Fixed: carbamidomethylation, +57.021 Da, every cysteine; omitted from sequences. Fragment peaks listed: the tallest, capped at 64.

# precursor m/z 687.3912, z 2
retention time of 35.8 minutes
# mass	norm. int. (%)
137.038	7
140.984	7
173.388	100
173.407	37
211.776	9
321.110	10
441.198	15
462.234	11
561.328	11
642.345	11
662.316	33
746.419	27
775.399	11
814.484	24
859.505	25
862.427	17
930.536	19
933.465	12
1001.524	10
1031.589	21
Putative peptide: LSAATAIANIATTR
ID confidence: high, 90%
Chemical formula: C58H104N18O20
Theoretical neutral mass: 1372.7674 Da
Cleavages seen: 4 of 13
Order not shown by the fragments: L1-A4, A8-R14
Fragment matches: 746.419: y7 | 859.505: y8 | 930.536: y9 | 1031.589: y10

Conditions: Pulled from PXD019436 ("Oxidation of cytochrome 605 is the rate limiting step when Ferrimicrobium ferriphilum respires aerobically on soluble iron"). The biological material was derived from Ferrimicrobium acidiphilum DSM 19497. The protein sample was treated with trypsin for digestion. Instrument and fragmentation method: Orbitrap Fusion, HCD.